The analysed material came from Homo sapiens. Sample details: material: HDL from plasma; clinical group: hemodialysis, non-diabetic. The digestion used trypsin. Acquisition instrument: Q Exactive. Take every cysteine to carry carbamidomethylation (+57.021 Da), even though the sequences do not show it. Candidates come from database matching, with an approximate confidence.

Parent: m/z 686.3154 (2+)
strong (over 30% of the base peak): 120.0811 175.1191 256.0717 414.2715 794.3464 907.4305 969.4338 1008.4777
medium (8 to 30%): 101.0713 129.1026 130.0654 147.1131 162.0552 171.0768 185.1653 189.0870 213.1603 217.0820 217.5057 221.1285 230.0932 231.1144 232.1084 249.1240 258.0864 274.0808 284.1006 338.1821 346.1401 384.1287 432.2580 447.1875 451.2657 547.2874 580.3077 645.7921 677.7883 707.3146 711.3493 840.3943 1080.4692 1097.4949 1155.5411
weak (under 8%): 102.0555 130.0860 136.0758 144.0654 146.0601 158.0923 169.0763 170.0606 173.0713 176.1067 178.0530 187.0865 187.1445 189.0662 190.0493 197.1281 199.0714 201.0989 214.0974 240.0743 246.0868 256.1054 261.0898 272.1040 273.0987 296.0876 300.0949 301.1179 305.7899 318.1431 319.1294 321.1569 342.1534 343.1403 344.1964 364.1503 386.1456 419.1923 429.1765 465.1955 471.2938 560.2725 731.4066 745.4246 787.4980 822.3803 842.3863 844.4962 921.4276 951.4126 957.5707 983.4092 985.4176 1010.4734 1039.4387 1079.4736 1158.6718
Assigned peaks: {"y(7)": 794.35, "imm F": 120.08, "y(8)": 907.43, "y(1)": 175.12, "y(9)": 1008.48, "y(4)": 432.26, "y(6)": 707.31, "b(4)-18": 447.19, "b(2)": 217.08, "b(3)-18": 346.14, "a(2)": 189.09, "y(10)": 1155.54, "y(5)": 547.29, "b(2)-18": 199.07, "b(4)": 465.20, "b(5)-18": 560.27, "b(3)": 364.15, "y(1)-17": 158.09}
Possible peptides:
- N[+0.9840]TFTLSCDGSLR, 98%
Precursor error: +1.9 ppm | Taxon: Homo sapiens | Order not fixed by the main ion series: N1-T2, G9-L11